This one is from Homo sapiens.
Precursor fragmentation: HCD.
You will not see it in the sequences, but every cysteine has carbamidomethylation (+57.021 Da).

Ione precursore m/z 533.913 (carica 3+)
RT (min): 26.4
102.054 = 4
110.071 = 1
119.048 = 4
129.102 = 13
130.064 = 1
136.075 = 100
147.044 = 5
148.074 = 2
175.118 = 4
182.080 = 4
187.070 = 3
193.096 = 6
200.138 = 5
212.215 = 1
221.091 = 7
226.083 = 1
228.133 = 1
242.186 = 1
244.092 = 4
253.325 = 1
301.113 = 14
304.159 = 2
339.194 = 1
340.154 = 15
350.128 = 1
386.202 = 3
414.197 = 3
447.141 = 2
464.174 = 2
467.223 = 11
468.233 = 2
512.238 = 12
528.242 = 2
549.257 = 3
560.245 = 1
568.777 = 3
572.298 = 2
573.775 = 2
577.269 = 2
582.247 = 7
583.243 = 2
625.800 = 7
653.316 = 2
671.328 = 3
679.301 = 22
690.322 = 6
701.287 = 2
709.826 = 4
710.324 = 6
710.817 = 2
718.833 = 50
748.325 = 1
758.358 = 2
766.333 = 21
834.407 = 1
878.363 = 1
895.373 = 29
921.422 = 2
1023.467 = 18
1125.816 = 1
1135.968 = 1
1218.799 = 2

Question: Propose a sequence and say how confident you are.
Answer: YGENIKESPDYER
Confidence: confident, 99%

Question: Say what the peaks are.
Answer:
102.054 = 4 [immonium E]
110.071 = 1 [?]
119.048 = 4 [?]
129.102 = 13 [?]
130.064 = 1 [?]
136.075 = 100 [immonium Y]
147.044 = 5 [?]
148.074 = 2 [?]
175.118 = 4 [y1]
182.080 = 4 [?]
187.070 = 3 [internal GE]
193.096 = 6 [a2]
200.138 = 5 [internal NI-CO]
212.215 = 1 [?]
221.091 = 7 [b2]
226.083 = 1 [internal EN-H2O]
228.133 = 1 [internal NI]
242.186 = 1 [internal IK]
244.092 = 4 [internal EN]
253.325 = 1 [?]
301.113 = 14 [internal GEN]
304.159 = 2 [y2]
339.194 = 1 [?]
340.154 = 15 [y5^2]
350.128 = 1 [b3]
386.202 = 3 [?]
414.197 = 3 [internal GENI]
447.141 = 2 [?]
464.174 = 2 [b4]
467.223 = 11 [y3]
468.233 = 2 [?]
512.238 = 12 [y8^2]
528.242 = 2 [?]
549.257 = 3 [?]
560.245 = 1 [?]
568.777 = 3 [y9^2]
572.298 = 2 [?]
573.775 = 2 [?]
577.269 = 2 [?]
582.247 = 7 [y4]
583.243 = 2 [?]
625.800 = 7 [y10^2]
653.316 = 2 [?]
671.328 = 3 [?]
679.301 = 22 [y5]
690.322 = 6 [y11^2]
701.287 = 2 [?]
709.826 = 4 [y12-H2O^2]
710.324 = 6 [y12-NH3^2]
710.817 = 2 [?]
718.833 = 50 [y12^2]
748.325 = 1 [y6-H2O]
758.358 = 2 [?]
766.333 = 21 [y6]
834.407 = 1 [?]
878.363 = 1 [?]
895.373 = 29 [y7]
921.422 = 2 [b8]
1023.467 = 18 [y8]
1125.816 = 1 [?]
1135.968 = 1 [?]
1218.799 = 2 [?]

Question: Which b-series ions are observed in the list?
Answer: b2, b3, b4 and b8.